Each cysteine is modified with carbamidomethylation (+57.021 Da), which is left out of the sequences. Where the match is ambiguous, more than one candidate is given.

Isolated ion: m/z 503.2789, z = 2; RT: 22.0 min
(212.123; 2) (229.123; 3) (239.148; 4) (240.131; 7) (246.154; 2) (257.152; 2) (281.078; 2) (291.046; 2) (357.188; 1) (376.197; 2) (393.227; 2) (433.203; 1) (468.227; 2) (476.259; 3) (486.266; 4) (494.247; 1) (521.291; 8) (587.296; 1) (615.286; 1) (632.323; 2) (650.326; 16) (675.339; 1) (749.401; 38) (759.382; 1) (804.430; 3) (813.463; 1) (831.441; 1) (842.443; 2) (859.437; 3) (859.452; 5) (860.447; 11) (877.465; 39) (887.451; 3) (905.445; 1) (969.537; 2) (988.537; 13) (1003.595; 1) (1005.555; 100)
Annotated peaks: 239.148 = b2-H2O | 240.131 = b2-NH3 | 246.154 = y2 | 376.197 = y3-NH3 | 393.227 = y3 | 521.291 = y4 | 632.323 = y5-H2O | 650.326 = y5 | 749.401 = y6 | 831.441 = b7 | 859.437 = y7-H2O | 860.447 = y7-NH3 | 877.465 = y7 | 1005.555 = precursor
Top hit: KQVEQFAR
Confidence: secure
Could also be: -
Mods: none
Formula: C44H72N14O13
Bond coverage: 7 of 7
Order not fixed by the main ion series: none

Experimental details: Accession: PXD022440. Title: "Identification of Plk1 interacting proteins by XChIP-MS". The sample derives from Xenopus laevis. Enzyme used for proteolysis: trypsin. Source instrument: TripleTOF 4600.